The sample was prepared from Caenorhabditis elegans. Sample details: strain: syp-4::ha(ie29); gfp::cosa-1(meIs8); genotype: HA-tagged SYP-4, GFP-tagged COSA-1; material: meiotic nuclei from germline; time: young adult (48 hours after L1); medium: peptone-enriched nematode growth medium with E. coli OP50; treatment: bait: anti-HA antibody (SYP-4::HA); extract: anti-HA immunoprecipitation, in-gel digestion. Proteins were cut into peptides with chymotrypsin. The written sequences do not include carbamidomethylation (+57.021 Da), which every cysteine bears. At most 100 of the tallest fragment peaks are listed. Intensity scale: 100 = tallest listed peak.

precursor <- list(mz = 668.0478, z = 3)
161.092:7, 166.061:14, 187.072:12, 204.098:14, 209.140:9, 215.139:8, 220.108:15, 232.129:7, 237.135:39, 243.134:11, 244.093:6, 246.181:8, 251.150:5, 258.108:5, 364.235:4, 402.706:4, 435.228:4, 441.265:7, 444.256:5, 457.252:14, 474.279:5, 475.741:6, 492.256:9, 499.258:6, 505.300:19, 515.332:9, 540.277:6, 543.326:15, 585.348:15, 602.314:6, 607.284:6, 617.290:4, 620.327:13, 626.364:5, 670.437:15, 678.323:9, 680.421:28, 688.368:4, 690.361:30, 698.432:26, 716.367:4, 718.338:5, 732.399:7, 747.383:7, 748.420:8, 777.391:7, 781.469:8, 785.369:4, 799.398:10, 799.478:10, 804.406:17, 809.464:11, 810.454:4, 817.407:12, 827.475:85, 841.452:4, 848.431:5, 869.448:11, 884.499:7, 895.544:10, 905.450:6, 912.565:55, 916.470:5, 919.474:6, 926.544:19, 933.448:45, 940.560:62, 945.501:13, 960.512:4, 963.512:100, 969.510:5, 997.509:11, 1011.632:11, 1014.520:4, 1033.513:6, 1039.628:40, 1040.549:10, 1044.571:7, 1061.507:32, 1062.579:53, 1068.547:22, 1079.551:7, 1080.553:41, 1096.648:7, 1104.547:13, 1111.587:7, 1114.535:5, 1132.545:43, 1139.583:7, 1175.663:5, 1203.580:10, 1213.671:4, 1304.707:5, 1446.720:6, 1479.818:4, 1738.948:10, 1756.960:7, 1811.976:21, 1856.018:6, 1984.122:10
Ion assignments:
ion	m/z
y2 +VK	246.181
y5 +GTT	505.300
y6 +D	620.327
y7 +K	748.420
y10 +GGT	963.512
y11 +V	1062.579
y12 +I	1175.663
y13 +E	1304.707
b4	457.252
b5 +K	585.348
b6 +I	698.432
b7 +E	827.475
b8 +I	940.560
b9 +V	1039.628
b10 +G	1096.648
b17	1756.960
b18 +V	1856.018
y6-H2O	602.314
y10-H2O	945.501
y11-H2O	1044.571
b6-H2O	680.421
b7-H2O	809.464
b7-NH3	810.454
b14-H2O	1479.818
b17-H2O	1738.948
a6	670.437
a7	799.478
a8	912.565
a9	1011.632
Peptide call: KRGDKIEIVGGTKDGTTVK, 99%
Mods: none | Chemical formula: C85H152N26O29 | Calculated mass: 2001.1219 Da | Intensity explained: 46% | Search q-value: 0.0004 | Order taken from the database: K1-D4, G11-T12, G15-T17